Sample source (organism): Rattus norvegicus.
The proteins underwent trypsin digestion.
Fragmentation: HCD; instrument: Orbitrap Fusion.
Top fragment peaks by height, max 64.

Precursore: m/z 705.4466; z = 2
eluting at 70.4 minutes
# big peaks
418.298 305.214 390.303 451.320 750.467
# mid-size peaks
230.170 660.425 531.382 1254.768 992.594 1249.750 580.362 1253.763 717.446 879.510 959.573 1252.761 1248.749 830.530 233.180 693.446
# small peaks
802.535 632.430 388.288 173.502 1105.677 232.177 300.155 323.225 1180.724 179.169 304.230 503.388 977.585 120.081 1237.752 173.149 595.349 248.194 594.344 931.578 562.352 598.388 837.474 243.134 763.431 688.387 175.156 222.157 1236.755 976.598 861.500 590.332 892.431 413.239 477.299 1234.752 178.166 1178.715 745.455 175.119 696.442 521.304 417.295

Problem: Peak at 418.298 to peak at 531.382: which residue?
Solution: Taking the difference yields 113.084, in agreement with leucine or isoleucine (L/I), residue mass 113.084.

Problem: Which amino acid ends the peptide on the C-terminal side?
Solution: Lysine, written K.

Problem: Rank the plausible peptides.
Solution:
#1 (+304.21)-ILEGLEK(+304.21) [90%]
#2 (+304.21)-LLEGIEK(+304.21) [5%]
Mass alone cannot separate the I and L versions.

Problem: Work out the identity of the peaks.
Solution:
b1	418.30
cleaved tag	305.21
a1	390.30
y1	451.32
y4	750.47
b3	660.43
b2	531.38
y6	992.59
y2	580.36
b4	717.45
y5	879.51
b6	959.57
b5	830.53
y3	693.45
a5	802.54
a3	632.43
int. LEG	300.16
a2	503.39
a6	931.58
y2-H2O	562.35
int. LE	243.13
y5-H2O	861.50
int. LEGL	413.24
p-H2O 2+	696.44

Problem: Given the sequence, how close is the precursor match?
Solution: Calculated m/z: 705.4466; error: 0.0 ppm.

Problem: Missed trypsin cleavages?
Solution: Missed sites: 0.